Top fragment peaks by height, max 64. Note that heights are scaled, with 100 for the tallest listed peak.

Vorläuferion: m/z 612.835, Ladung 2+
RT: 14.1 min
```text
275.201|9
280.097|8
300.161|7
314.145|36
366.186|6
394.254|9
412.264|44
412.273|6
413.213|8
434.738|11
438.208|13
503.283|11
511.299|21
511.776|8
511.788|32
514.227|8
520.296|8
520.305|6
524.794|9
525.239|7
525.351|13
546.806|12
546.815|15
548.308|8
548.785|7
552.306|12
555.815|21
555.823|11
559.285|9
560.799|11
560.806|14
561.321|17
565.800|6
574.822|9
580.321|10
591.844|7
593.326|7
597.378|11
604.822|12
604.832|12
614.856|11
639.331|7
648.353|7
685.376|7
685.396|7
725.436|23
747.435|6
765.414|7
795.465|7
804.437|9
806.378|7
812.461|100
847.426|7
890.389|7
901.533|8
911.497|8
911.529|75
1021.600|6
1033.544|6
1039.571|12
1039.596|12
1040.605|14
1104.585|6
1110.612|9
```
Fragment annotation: 412.264 [y3], 525.351 [y4], 725.436 [y6], 812.461 [y7], 911.529 [y8], 1039.596 [y9], 520.296 [y9²⁺], 1110.612 [y10], 555.815 [y10²⁺], 314.145 [b3], 413.213 [b4], 394.254 [y3-H2O], 511.788 [y9-NH3²⁺], 546.815 [y10-H2O²⁺], 1040.605 [y9 13C]
Candidate: NAQVSEAIHKK - confident
Mods: none | Theoretical neutral mass: 1223.6622 Da | Intensity explained: 49% | Bond coverage: 7 of 10

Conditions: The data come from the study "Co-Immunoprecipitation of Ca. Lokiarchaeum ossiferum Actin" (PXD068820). Sample source (organism): Candidatus Lokiarchaeum ossiferum. The peptides come from proteins digested with trypsin. What were the spectra measured on? timsTOF HT.